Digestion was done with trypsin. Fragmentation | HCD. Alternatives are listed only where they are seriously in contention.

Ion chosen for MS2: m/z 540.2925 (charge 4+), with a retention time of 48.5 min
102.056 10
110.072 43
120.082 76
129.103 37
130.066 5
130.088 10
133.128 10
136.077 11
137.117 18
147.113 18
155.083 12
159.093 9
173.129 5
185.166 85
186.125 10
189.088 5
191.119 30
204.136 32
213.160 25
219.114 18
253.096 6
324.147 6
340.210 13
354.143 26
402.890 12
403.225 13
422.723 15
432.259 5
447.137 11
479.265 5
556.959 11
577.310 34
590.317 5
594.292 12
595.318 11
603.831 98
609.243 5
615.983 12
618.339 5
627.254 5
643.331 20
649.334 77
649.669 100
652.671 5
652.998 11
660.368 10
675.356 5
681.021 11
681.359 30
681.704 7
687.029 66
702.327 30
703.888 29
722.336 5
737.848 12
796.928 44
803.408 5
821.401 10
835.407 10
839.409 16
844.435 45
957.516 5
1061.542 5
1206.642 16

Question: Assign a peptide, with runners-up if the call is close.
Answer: {"VLTDHWSIPYKREESLGK": "99%"}

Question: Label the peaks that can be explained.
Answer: imm. E at 102.06, imm. H at 110.07, y1-18 at 129.10, y1-17 at 130.09, imm. Y at 136.08, y1 at 147.11, imm. W at 159.09, a2 at 185.17, y2-18 at 186.13, y2 at 204.14, b2 at 213.16, internal DH at 253.10, internal HW at 324.15, internal TDH at 354.14, y10^3+ at 402.89, y10^3+ M+1 at 403.23, y14^3+ at 577.31, y10-17^2+ at 595.32, y10^2+ at 603.83, y16^3+ at 649.33, y16^3+ M+1 at 649.67, y11^2+ at 660.37, y17^3+ at 687.03, y12^2+ at 703.89, y13^2+ at 796.93, internal PYKREE at 803.41, b7-18 at 821.40, b7 at 839.41, y10 at 1206.64

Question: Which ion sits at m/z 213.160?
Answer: The peak at m/z 213.160 is the ion b2, which here means the first 2 residues (VL), charge 1+.

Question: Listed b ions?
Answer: b2 and b7.

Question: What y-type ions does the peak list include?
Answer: y1, y2, y10, y11, y12, y13, y14, y16 and y17.

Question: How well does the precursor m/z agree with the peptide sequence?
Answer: That is an error of +8.8 ppm, since the calculated m/z is 540.2877.